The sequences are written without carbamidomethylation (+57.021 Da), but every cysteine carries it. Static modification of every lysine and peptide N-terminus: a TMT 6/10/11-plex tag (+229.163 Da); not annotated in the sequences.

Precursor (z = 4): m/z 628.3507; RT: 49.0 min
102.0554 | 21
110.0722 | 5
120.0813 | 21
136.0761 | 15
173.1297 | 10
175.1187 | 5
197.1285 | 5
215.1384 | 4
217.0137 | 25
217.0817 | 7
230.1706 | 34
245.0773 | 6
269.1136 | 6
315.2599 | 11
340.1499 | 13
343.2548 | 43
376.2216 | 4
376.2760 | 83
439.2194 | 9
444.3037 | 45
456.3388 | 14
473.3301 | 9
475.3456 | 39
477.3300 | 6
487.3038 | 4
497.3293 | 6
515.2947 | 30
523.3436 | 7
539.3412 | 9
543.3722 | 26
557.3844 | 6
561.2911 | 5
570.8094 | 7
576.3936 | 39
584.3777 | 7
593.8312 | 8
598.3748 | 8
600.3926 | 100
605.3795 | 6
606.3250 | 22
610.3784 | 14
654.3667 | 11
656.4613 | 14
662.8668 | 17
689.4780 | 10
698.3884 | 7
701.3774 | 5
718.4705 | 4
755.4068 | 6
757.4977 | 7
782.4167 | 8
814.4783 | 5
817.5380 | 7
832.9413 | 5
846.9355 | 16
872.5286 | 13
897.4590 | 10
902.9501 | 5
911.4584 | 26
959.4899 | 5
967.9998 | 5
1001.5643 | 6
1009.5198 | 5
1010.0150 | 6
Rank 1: LISLTDENALAGNEELTVK + a sodium ion in place of a proton (+21.982 Da) (site open)
Probability: 0.90
Species: Rattus norvegicus; Observed mass: 2509.374 Da
Fragment assignments: 102.0554 imm. E | 230.1706 whole tag | 315.2599 a1 | 343.2548 b1 | 376.2760 y1 | 456.3388 b2 | 475.3456 y2 | 543.3722 b3 | 570.8094 y8++ | 576.3936 y3 | 606.3250 y9++ | 656.4613 b4 | 662.8668 y10++ | 689.4780 y4 | 698.3884 y11++ | 755.4068 y12++ | 757.4977 b5 | 872.5286 b6 | 1001.5643 b7

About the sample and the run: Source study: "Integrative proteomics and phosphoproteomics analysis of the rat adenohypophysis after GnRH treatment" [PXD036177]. The biological material was derived from Rattus norvegicus. Sample conditions: material: adenohypophysis; multiplexed conditions: negative control and GnRH (gonadorelin) treated. Protein digestion was performed with trypsin. Instrument: Q Exactive HF, HCD.